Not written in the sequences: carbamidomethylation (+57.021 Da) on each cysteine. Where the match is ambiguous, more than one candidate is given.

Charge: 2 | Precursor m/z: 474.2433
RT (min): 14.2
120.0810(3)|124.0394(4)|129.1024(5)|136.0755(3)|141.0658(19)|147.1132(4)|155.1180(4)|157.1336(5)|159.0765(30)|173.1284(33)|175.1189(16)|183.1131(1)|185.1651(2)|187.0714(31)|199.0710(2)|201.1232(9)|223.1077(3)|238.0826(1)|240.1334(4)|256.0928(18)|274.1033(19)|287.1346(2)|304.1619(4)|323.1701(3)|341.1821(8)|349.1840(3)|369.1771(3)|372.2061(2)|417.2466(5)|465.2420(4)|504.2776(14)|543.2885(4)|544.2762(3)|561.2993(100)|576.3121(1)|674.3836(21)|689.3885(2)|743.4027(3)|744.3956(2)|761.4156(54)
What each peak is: 175.1189: y1 +R, 304.1619: y2 +E, 417.2466: y3 +I, 504.2776: y4 +S, 561.2993: y5 +G, 674.3836: y6 +L, 761.4156: y7 +S, 187.0714: b2 +GE, 274.1033: b3 +S, 287.1346: y2-17, 543.2885: y5-18, 544.2762: y5-17, 743.4027: y7-18, 744.3956: y7-17, 372.2061: y7-18(2+), 256.0928: b3-18, 369.1771: b4-18, 159.0765: a2, 465.2420: p-18(2+), 173.1284: internal SL-28, 183.1131: internal SL-18, 201.1232: internal SL
Proposed peptide: GESLGSIER, confident, 99%
Chemical formula: C38H66N12O16 | Precursor error: +0.1 ppm | Intensity explained: 83% | Bond coverage: 7 of 8 | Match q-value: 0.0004 | From protein: Protein DEK (DEK, A0A2B4SGE8)

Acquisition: The proteins had been digested by trypsin. Ion dissociation was performed by HCD.